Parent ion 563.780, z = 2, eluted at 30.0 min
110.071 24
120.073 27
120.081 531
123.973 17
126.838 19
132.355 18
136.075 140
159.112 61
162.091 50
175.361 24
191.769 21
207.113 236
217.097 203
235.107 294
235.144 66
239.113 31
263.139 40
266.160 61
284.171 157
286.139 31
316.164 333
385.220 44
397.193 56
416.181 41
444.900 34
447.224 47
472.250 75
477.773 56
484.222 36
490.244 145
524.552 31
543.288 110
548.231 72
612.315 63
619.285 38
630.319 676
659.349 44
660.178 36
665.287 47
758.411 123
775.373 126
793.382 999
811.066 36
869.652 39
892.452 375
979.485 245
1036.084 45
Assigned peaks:
y2	284.17
y3	385.22
y4	472.25
y5	543.29
y6	630.32
y7	793.38
y7(2+)	397.19
y8	892.45
y9	979.49
y9(2+)	490.24
b2	235.11
y2-18	266.16
y5-18(2+)	263.14
y6-18	612.32
y7-18	775.37
b2-18	217.10
b3-18	316.16
a2	207.11
int(TH)	239.11
imm. H	110.07
imm. F	120.08
imm. Y	136.08
Rank 1: FSVYSASTHK (0.99)
Mods: none
Molecular formula: C51H75N13O16
Calculated mass: 1125.5455 Da
Intensity explained: 82%
Bond coverage: 8 of 9
Protein match: Hypoxia-inducible factor 1-alpha inhibitor (HIF1AN, Q9NWT6)
Measured neutral mass: 1125.545 Da

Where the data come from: The specimen is from Homo sapiens. The fragmentation method was HCD.